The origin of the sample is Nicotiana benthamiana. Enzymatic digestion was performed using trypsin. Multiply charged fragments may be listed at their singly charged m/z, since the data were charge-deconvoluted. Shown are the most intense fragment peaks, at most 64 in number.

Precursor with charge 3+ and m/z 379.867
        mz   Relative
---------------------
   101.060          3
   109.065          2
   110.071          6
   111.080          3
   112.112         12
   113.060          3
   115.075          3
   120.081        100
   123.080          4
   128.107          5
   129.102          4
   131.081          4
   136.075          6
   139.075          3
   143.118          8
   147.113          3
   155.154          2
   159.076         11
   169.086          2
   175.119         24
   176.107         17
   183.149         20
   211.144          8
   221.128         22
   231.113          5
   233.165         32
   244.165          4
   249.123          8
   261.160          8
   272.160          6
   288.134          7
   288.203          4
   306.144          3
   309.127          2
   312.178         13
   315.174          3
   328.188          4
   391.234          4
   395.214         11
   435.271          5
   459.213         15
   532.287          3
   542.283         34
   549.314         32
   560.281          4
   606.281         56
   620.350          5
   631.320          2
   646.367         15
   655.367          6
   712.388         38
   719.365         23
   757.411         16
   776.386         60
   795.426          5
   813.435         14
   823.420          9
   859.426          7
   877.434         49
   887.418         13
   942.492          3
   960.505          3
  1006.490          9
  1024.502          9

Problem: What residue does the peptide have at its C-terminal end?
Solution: R = arginine.

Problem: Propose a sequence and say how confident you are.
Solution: IFTGLFM[+15.9949]HR 0.99

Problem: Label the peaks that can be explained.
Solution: 110.071 [imm H]; 120.081 [imm F]; 131.081 [internal-TG-CO]; 159.076 [internal-TG]; 175.119 [y1]; 221.128 [internal-FT-CO]; 231.113 [internal-FT-H2O]; 233.165 [a2]; 249.123 [internal-FT]; 261.160 [b2]; 272.160 [internal-TGL]; 288.134 [internal-FTG-H2O]; 306.144 [internal-FTG]; 312.178 [y2]; 395.214 [y3-CH4SO]; 459.213 [y3]; 542.283 [y4-CH4SO]; 606.281 [y4]; 655.367 [y5-CH4SO]; 712.388 [y6-CH4SO]; 719.365 [y5]; 776.386 [y6]; 813.435 [y7-CH4SO]; 859.426 [y7-H2O]; 877.434 [y7]; 960.505 [y8-CH4SO]; 1006.490 [y8-H2O]; 1024.502 [y8]

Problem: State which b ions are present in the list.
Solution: b2.

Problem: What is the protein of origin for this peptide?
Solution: Cohesin subunit SA-3 (LOC104214069, A0A1U7VAH0, Nicotiana sylvestris), residues 289 to 297; number of other genes with the same peptide: 2.